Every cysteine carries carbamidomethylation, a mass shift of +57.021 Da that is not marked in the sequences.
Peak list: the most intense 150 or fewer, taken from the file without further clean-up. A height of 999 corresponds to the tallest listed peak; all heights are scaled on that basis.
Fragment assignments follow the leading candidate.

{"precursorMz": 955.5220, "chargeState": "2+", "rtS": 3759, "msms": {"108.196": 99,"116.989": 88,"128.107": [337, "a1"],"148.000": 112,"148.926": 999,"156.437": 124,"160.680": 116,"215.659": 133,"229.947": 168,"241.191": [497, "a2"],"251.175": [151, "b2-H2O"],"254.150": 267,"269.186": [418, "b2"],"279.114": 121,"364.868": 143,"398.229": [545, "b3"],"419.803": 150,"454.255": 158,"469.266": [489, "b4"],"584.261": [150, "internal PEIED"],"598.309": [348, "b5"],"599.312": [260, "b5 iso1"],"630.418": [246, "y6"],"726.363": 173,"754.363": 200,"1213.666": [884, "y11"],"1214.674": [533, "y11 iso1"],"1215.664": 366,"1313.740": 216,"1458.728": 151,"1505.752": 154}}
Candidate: (ac)-LLEAEVPEIEDGLISIK
Match confidence: 0.40

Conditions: Species: Prevotella intermedia ATCC 25611 = DSM 20706. Sample details: strain: ATCC 25611. The peptides result from digestion with trypsin. Measurements were performed with Orbitrap Fusion Lumos as the instrument.